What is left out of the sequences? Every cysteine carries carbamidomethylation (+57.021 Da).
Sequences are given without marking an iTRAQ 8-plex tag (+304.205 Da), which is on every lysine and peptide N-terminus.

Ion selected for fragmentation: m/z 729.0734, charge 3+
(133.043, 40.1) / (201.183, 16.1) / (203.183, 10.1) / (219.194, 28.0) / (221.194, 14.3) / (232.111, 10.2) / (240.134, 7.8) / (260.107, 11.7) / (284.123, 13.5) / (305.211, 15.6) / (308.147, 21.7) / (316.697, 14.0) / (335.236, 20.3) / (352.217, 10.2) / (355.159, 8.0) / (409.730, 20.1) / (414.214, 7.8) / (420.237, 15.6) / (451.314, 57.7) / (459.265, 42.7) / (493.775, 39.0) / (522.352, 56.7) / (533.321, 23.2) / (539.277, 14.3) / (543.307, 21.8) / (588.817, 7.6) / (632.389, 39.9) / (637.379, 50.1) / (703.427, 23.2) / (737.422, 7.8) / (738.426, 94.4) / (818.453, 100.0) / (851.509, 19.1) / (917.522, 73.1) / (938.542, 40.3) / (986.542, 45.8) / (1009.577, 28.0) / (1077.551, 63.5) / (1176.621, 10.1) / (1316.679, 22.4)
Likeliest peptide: DLVADVCVASLTDAK, confident, 99%
Mods: only the fixed ones
Elemental formula: C80[13C]14H161N23[15N]2O31S
Monoisotopic mass: 2184.1921 Da
Error: +2.8 ppm
From protein: NAD(P)-binding domain-containing protein (PHATRDRAFT_10747, B7FUD8)
Residues: 208-222
Taxon: Phaeodactylum tricornutum
Neutral mass: 2184.198 Da
Fragment ions: imm. C(cam) = 133.043, int(VC-CO) = 232.111, int(VC) = 260.107, whole tag = 305.211, b1 = 420.237, y1 = 451.314, y2 = 522.352, b2 = 533.321, b3 = 632.389, y3 = 637.379, b4 = 703.427, y4 = 738.426, b5 = 818.453, y5 = 851.509, b6 = 917.522, y6 = 938.542, y7 = 1009.577, b7 = 1077.551, b8 = 1176.621, b10-H2O = 1316.679

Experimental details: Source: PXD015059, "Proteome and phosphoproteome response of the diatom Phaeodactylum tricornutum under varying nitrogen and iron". Source species: Phaeodactylum tricornutum. Sample conditions: material: cells. The digest was prepared with trypsin. Acquisition instrument: LTQ Orbitrap Velos.